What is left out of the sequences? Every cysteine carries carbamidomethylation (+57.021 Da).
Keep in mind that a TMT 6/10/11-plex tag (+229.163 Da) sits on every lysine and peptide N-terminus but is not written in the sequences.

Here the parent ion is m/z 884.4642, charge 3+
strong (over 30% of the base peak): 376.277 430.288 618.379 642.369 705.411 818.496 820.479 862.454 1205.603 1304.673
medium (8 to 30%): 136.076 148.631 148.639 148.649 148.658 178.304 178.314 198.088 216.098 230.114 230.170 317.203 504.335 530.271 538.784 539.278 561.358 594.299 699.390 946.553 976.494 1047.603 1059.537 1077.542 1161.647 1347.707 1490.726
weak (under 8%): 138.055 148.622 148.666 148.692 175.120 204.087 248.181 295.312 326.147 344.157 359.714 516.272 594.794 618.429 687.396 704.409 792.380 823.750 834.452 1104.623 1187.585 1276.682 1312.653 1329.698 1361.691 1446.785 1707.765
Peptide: SLPN[Deamidated]GYNTQVGEGGTQLSGGQK
Probability correct: 0.98
PTMs: deamidation on N4; Chemical formula: C107[13C]8H185N29[15N]2O40; Matched intensity: 69%; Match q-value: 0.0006; Measured neutral mass: 2650.371 Da
Explained peaks:
705.411	y5
618.379	y4
818.496	y6
430.288	b2
862.454	b6
642.369	b4
1205.603	b9
376.277	y1
1304.673	b10
1347.707	y12
699.390	b5
230.170	whole tag
1161.647	y10
976.494	b7
1077.542	b8
561.358	y3
946.553	y7
1059.537	b8-H2O
317.203	b1
136.076	Imm-Y
198.088	internal-NT-H2O
1490.726	b12
1047.603	y8
230.114	internal-TQ
504.335	y2
216.098	internal-NT
1104.623	y9
326.147	internal-NTQ-H2O
687.396	y5-H2O
1361.691	b11
344.157	internal-NTQ
1276.682	a10
1187.585	b9-H2O
1329.698	y12-H2O
1446.785	y13

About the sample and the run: Sampled organism(s): Arabidopsis thaliana. Recorded for this sample: strain: Col-4; material: seedlings; genotype: wild type; medium: half-strength Murashige and Skoog, 1% sucrose, agar; fraction: 5. Enzyme: trypsin. Fragmentation: HCD; instrument: Orbitrap Fusion Lumos.